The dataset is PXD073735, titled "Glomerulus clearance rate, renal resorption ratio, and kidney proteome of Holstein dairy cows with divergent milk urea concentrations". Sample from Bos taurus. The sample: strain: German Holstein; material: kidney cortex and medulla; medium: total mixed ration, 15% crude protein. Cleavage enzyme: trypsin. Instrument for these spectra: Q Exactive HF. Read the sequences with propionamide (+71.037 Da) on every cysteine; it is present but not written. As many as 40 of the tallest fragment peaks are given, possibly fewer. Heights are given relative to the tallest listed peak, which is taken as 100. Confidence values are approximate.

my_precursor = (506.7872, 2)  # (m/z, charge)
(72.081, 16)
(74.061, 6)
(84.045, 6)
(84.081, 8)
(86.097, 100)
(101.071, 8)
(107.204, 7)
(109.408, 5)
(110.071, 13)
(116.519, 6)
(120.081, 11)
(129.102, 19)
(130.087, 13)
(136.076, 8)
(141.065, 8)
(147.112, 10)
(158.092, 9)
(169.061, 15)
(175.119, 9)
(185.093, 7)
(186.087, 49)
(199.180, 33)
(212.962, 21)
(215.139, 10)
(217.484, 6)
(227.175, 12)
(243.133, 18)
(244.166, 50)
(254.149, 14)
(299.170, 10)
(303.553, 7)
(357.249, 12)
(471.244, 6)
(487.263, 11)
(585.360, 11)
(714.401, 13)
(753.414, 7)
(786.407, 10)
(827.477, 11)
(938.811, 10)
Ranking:
1. ANLEEVLPK 0.99
Modified residues: none | Molecular formula: C45H77N11O15 | Calculated monoisotopic mass: 1011.5601 Da | Intensity explained: 62% | Cleavages seen: 6 of 8 | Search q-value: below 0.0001 | Organism: Bos taurus | Residues whose order the peaks leave open: A1-N2, E5-V6
Fragment assignments: {"imm(V)": 72.081, "imm(E-H2O)": 84.045, "imm(K-NH3)": 84.081, "imm(L/I)": 86.097, "y1-H2O": 129.102, "y1-NH3": 130.087, "y1": 147.112, "a2": 158.092, "b2-NH3": 169.061, "b2": 186.087, "LE-CO internal": 215.139, "LE internal": 243.133, "y2": 244.166, "b3": 299.170, "y3": 357.249, "LEEV internal": 471.244, "y5": 585.360, "y6": 714.401}